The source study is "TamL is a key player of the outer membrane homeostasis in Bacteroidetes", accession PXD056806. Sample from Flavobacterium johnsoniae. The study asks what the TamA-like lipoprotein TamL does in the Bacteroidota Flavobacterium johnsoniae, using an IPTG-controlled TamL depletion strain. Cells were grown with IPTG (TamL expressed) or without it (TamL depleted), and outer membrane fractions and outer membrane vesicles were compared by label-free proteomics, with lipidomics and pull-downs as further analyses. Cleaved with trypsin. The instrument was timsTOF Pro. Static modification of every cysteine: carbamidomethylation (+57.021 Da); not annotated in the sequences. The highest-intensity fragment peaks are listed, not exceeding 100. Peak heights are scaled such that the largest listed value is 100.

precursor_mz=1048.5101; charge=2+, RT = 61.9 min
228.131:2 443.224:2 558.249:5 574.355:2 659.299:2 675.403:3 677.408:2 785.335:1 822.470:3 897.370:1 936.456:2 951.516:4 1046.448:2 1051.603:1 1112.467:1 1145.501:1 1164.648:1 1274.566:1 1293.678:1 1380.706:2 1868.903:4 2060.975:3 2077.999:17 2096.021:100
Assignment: LNNTDTGSENVEFTSNLIK (confident)
Modified residues: none; Theoretical neutral mass: 2095.0069 Da; Error: -0.6 ppm; From protein: Outer membrane receptor for ferrienterochelin and colicins (SAMN05444388_102341, A0A1M5J1B1); Location: 364-382; Taxon: Flavobacterium johnsoniae; Order taken from the database: L1-N2, N3-T4, S15-K19
Matched peaks: 228.131 (b2) | 443.224 (b4) | 558.249 (b5) | 574.355 (y5) | 659.299 (b6) | 675.403 (y6) | 785.335 (b8-H2O) | 822.470 (y7) | 951.516 (y8) | 1046.448 (b10) | 1145.501 (b11) | 1164.648 (y10) | 1274.566 (b12) | 1293.678 (y11) | 1380.706 (y12) | 1868.903 (y17) | 2096.021 (precursor)